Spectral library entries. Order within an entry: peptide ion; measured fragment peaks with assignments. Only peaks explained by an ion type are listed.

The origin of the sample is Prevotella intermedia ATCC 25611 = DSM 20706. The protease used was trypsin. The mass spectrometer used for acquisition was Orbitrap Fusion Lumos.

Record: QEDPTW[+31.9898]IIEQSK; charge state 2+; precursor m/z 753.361
101.071[389] (a1)
129.102[971] (y1-H2O)
130.086[238] (y1-NH3)
147.113[604] (y1)
213.087[424] (int. DP)
216.134[263] (y2-H2O)
230.113[514] (a2)
234.145[496] (y2)
240.098[332] (b2-H2O)
241.082[621] (b2-NH3)
258.108[456] (b2)
344.193[305] (y3-H2O)
345.177[304] (y3-NH3)
355.125[810] (b3-H2O)
362.204[379] (y3)
417.178[445] (int. PTW[+31.9898])
473.236[368] (y4-H2O)
491.246[795] (y4)
530.261[408] (int. PTW[+31.9898]I)
532.205[271] (int. DPTW[+31.9898])
567.296[427] (y9 2+)
604.331[998] (y5)
717.415[460] (y6)
744.356[569] (prec-H2O 2+)
744.856[656] (prec-H2O 2+ M+1)
771.294[343] (b6-H2O)
935.484[380] (y7)
1036.534[363] (y8)
1133.584[999] (y9)
1248.612[291] (y10)
Probability correct: 90%